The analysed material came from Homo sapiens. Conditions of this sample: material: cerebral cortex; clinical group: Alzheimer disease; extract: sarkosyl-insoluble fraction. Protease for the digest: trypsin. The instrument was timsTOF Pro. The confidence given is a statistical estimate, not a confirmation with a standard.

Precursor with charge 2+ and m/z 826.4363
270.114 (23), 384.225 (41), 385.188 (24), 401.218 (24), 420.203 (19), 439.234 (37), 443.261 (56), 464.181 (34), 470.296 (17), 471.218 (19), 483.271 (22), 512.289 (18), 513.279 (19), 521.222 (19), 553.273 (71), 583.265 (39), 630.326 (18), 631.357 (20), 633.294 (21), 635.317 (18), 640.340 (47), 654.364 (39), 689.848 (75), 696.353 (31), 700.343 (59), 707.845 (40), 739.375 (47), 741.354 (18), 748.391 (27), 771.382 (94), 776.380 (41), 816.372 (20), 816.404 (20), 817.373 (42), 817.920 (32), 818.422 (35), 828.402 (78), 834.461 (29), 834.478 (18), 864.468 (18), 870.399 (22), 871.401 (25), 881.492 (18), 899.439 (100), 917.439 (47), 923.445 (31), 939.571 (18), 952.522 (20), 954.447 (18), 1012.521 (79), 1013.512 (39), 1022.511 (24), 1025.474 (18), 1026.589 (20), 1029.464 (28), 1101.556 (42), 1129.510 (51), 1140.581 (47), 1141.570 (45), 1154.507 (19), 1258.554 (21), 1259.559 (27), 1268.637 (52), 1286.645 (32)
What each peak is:
439.234 → y3 +TYR
553.273 → y4 +N
700.343 → y5 +F
771.382 → y6 +A
899.439 → y7 +Q
1012.521 → y8 +L
1140.581 → y9 +Q
1268.637 → y10 +Q
748.391 → y12++ +VQ
384.225 → b4
512.289 → b5 +Q
640.340 → b6 +Q
881.492 → b8 +LQ
952.522 → b9 +A
689.848 → y11-H2O++
739.375 → y12-H2O++
864.468 → b8-NH3
817.920 → p-NH3++
818.422 → p-NH3++ iso1
Best match: VGVQQQLQAFNTYR
Confidence: 0.99
Modified residues: none | Bonds covered: 9 of 13 | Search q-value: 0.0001 | Source protein: Spectrin beta chain, non-erythrocytic 1 (SPTBN1, Q01082) | Position in protein: 335-348 | Protein's organism: Homo sapiens | Precursor neutral mass: 1650.858 Da | Specificity: one end was not made by the enzyme | Order not shown by the fragments: V1-G2, V3-Q4, T12-R14